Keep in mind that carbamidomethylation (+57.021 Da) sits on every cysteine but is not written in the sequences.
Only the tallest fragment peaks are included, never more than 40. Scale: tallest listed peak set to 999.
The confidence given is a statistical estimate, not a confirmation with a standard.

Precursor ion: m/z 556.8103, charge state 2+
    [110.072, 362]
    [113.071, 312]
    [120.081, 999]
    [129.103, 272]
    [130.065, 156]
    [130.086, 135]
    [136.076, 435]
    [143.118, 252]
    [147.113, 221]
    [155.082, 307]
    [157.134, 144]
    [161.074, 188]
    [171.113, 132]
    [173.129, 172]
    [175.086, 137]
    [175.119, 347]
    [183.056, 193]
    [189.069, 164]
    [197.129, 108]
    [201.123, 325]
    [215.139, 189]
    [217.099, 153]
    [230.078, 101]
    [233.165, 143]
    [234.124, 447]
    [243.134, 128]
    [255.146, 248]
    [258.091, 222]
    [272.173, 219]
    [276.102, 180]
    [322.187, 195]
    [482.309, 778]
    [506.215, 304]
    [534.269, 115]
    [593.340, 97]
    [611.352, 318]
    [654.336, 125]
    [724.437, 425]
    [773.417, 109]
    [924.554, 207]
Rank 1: GMSLIEPIPR (confidence 0.99)
Mods: none | Formula: C49H85N13O14S | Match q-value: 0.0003 | Order taken from the database: G1-M2, P7-I8
Fragment matches:
    [110.072, 362] = ?
    [113.071, 312] = ?
    [120.081, 999] = ?
    [129.103, 272] = ?
    [130.065, 156] = ?
    [130.086, 135] = ?
    [136.076, 435] = ?
    [143.118, 252] = ?
    [147.113, 221] = ?
    [155.082, 307] = ?
    [157.134, 144] = ?
    [161.074, 188] = a2
    [171.113, 132] = ?
    [173.129, 172] = ?
    [175.086, 137] = ?
    [175.119, 347] = y1
    [183.056, 193] = ?
    [189.069, 164] = b2
    [197.129, 108] = ?
    [201.123, 325] = ?
    [215.139, 189] = ?
    [217.099, 153] = ?
    [230.078, 101] = ?
    [233.165, 143] = ?
    [234.124, 447] = ?
    [243.134, 128] = ?
    [255.146, 248] = y2-NH3
    [258.091, 222] = b3-H2O
    [272.173, 219] = y2
    [276.102, 180] = b3
    [322.187, 195] = ?
    [482.309, 778] = y4
    [506.215, 304] = ?
    [534.269, 115] = ?
    [593.340, 97] = y5-H2O
    [611.352, 318] = y5
    [654.336, 125] = ?
    [724.437, 425] = y6
    [773.417, 109] = ?
    [924.554, 207] = y8

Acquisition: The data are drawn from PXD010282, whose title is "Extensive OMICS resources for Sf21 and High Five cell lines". Organisms in this study: Spodoptera frugiperda and Trichoplusia ni. Conditions of this sample: strain: Sf21; material: cells; extract: tryptic peptides, high pH reversed-phase prefractionated; method: MaxQuant Andromeda peak list, HCD FTMS. Digest: trypsin. These are deconvoluted peaks, so an ion of higher charge, the precursor included, can appear at its 1+ m/z.